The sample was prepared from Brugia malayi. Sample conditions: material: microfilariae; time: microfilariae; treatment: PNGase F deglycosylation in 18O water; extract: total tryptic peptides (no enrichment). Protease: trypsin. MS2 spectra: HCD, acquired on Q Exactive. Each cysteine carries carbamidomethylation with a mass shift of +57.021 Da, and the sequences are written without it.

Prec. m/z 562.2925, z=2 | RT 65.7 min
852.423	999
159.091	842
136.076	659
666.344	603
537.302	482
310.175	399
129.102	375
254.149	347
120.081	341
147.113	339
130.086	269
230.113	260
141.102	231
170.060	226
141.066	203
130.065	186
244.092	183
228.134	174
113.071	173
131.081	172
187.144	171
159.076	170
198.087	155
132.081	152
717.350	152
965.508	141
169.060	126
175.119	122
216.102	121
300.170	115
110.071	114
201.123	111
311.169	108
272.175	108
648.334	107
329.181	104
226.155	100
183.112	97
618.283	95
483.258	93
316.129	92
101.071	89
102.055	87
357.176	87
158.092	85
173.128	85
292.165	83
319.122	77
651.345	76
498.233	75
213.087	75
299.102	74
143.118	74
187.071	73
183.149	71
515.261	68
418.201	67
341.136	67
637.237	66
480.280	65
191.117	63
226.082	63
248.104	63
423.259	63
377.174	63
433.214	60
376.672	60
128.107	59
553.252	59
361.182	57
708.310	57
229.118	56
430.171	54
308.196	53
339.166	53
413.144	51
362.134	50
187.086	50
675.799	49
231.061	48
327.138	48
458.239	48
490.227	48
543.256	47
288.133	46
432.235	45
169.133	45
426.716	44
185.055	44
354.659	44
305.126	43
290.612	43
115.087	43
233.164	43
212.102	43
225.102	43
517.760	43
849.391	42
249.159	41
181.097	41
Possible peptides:
1. GTIWEGGLYK (high, 99%)
Mods: none
Precursor error: -0.5 ppm
Bonds covered: 8 of 9
Protein match: UBIQUITIN_CONJUGAT_2 domain-containing protein (Bma-ubc-9, A0A4E9EQ86)
Residues: 51-60
Organism: Brugia malayi
Order not fixed by the main ion series: G1-T2
Ions assigned:
147.113	y1
310.175	y2
423.259	y3
480.280	y4
537.302	y5
666.344	y6
852.423	y7
426.716	y7(2+)
965.508	y8
483.258	y8(2+)
159.076	b2
458.239	b4
129.102	y1-H2O
130.086	y1-NH3
292.165	y2-H2O
648.334	y6-H2O
418.201	y7-NH3(2+)
141.066	b2-H2O
254.149	b3-H2O
131.081	a2
169.060	EG-H2O internal
187.071	EG internal
226.082	EGG-H2O internal
228.134	GGL internal
244.092	EGG internal
272.175	IW-CO internal
288.133	WE-CO internal
300.170	IW internal
316.129	WE internal
357.176	EGGL internal
430.171	WEGG internal
102.055	imm(E)
136.076	imm(Y)
159.091	imm(W)